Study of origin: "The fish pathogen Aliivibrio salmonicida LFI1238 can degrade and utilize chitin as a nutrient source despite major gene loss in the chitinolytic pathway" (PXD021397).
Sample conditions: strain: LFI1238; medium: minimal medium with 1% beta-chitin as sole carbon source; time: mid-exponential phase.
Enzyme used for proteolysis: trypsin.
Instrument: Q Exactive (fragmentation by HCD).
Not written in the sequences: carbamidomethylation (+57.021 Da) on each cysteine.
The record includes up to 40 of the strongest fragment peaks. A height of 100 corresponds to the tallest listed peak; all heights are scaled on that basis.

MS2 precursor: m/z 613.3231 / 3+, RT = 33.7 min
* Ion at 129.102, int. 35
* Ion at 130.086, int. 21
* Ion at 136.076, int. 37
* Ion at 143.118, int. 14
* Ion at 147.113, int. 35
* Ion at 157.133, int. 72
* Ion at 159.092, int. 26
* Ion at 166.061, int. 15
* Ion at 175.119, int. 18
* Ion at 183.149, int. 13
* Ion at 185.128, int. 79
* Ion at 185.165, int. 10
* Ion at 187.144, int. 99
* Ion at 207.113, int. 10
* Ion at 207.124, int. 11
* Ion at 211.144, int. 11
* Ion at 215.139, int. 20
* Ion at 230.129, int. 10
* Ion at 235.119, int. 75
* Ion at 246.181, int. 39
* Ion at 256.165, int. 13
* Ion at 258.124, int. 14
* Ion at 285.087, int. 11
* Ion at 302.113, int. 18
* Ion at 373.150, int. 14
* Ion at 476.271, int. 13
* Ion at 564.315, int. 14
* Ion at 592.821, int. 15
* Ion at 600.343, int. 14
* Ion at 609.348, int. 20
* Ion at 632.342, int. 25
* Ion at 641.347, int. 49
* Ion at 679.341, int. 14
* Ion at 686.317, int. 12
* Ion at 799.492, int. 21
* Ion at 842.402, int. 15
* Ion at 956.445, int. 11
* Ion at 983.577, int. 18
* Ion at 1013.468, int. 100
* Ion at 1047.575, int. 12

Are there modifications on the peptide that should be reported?
Modified: yes (oxidation on M9).

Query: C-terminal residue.
Lysine, K.

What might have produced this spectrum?
IAAWDPHTM(+15.99)PIITEVK
Match probability: 99%

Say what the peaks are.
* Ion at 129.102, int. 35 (y1-H2O)
* Ion at 130.086, int. 21 (y1-NH3)
* Ion at 136.076, int. 37 (?)
* Ion at 143.118, int. 14 (?)
* Ion at 147.113, int. 35 (y1)
* Ion at 157.133, int. 72 (a2)
* Ion at 159.092, int. 26 (immonium W)
* Ion at 166.061, int. 15 (?)
* Ion at 175.119, int. 18 (?)
* Ion at 183.149, int. 13 (int(PI-CO))
* Ion at 185.128, int. 79 (b2)
* Ion at 185.165, int. 10 (?)
* Ion at 187.144, int. 99 (int(IT-CO))
* Ion at 207.113, int. 10 (?)
* Ion at 207.124, int. 11 (int(PH-CO))
* Ion at 211.144, int. 11 (int(PI))
* Ion at 215.139, int. 20 (int(IT))
* Ion at 230.129, int. 10 (y4-NH3 2+)
* Ion at 235.119, int. 75 (int(PH))
* Ion at 246.181, int. 39 (y2)
* Ion at 256.165, int. 13 (b3)
* Ion at 258.124, int. 14 (int(AW))
* Ion at 285.087, int. 11 (?)
* Ion at 302.113, int. 18 (int(WD))
* Ion at 373.150, int. 14 (int(AWD))
* Ion at 476.271, int. 13 (y4)
* Ion at 564.315, int. 14 (?)
* Ion at 592.821, int. 15 (y10 2+)
* Ion at 600.343, int. 14 (?)
* Ion at 609.348, int. 20 (y11-CH4SO 2+)
* Ion at 632.342, int. 25 (y11-H2O 2+)
* Ion at 641.347, int. 49 (y11 2+)
* Ion at 679.341, int. 14 (?)
* Ion at 686.317, int. 12 (?)
* Ion at 799.492, int. 21 (y7)
* Ion at 842.402, int. 15 (?)
* Ion at 956.445, int. 11 (?)
* Ion at 983.577, int. 18 (y9-CH4SO)
* Ion at 1013.468, int. 100 (?)
* Ion at 1047.575, int. 12 (y9)